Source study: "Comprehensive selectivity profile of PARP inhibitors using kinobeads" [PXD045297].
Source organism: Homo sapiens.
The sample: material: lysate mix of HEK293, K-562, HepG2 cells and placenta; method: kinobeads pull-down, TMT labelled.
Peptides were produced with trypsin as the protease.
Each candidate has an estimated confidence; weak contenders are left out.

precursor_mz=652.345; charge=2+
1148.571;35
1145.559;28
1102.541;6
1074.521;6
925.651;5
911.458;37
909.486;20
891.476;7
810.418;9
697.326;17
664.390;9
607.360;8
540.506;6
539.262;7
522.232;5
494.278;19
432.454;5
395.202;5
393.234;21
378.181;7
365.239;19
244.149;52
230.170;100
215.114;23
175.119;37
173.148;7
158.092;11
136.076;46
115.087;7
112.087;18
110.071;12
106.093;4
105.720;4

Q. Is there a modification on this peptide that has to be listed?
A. Yes, list a TMT 6/10/11-plex tag on the N-terminus.

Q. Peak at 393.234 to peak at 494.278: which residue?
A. Subtraction gives 101.044, which matches the residue mass of threonine (T) (101.048).

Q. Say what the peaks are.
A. 175.119 (y1) | 395.202 (y3) | 539.262 (y5) | 697.326 (y7) | 810.418 (y8) | 911.458 (y9) | 393.234 (b1) | 494.278 (b2) | 607.360 (b3) | 664.390 (b4) | 909.486 (b7) | 158.092 (y1-NH3) | 215.114 (y2-NH3) | 378.181 (y3-NH3) | 522.232 (y5-NH3) | 891.476 (b7-H2O) | 365.239 (a1) | 112.087 (immonium R-NH3) | 136.076 (immonium Y) | 230.170 (whole tag)

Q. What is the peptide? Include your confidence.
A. [TMT6plex]-YTIGTGSYGR
Confidence: high

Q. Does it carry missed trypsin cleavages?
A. Count: 0.

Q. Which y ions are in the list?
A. y1, y3, y5, y7, y8 and y9.

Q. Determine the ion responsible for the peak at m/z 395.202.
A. Identity of m/z 395.202: y3 - the last 3 residues (YGR), charge 1+.

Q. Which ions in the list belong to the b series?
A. b1, b2, b3, b4 and b7.